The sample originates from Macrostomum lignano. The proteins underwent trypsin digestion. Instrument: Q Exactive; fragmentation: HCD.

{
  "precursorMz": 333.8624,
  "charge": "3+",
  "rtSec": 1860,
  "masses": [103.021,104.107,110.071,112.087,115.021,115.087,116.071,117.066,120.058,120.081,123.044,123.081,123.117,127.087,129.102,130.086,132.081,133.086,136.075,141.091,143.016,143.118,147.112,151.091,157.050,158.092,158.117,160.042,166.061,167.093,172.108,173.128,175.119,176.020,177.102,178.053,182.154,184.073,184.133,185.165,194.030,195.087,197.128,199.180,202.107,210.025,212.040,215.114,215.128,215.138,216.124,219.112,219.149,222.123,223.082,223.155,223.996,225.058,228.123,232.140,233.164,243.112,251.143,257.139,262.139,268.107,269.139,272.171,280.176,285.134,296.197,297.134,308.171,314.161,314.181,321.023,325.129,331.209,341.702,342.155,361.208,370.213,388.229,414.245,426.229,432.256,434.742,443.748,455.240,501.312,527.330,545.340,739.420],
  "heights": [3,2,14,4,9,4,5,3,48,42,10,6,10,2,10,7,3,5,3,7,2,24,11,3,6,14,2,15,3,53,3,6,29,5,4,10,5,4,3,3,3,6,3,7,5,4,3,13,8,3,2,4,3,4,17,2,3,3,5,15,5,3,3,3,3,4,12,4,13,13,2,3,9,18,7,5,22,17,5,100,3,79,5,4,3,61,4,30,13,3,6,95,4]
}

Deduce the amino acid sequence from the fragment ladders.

For precursor m/z 333.8624 and charge 3+: neutral mass 998.565 Da.

y-ion ladder, read starting at the C-terminus, from H2O plus a proton (19.018):
y1 175.119: +156.101 = R
y2 232.140: +57.021 = G
y3 331.209: +99.069 = V
y4 432.256: +101.047 = T
y5 545.340: +113.084 = L/I
y6 739.420: +194.080 = H(+57.02)
Delta mass, final y ion to intact peptide (MH+): 260.15 = a gap that fits F + L/I (order open)

Reading, N- to C-terminus: [gap 260.15]H[Carbamidomethyl]LTVGR (unresolved stretches are given as masses). Mass does not tell L from I, so L stands for either.

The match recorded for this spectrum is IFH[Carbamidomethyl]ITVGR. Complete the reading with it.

260.15 Da is IF, whose residues add up to 260.152.
Its calculated mass is 998.566 Da, and the precursor gives 998.565.

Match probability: 0.90
Identified fragments: y1 (175.12); y2 (232.14); y3 (331.21); y4 (432.26); y5 (545.34); y6 (739.42); y6^2+ (370.21); y7^2+ (443.75); b3 (455.24); b3^2+ (228.12); y1-NH3 (158.09); y2-NH3 (215.11); y3-NH3 (314.18); y4-H2O (414.25); y5-H2O (527.33); y6-H2O^2+ (361.21); y7-H2O^2+ (434.74); a2 (233.16); internal IT-H2O (197.13); internal IT (215.14); internal H[Carbamidomethyl]I-CO (280.18); internal H[Carbamidomethyl]I (308.17); internal FH[Carbamidomethyl]-CO (314.16); internal FH[Carbamidomethyl] (342.16); immonium H (110.07); immonium R-NH3 (112.09); immonium F (120.08)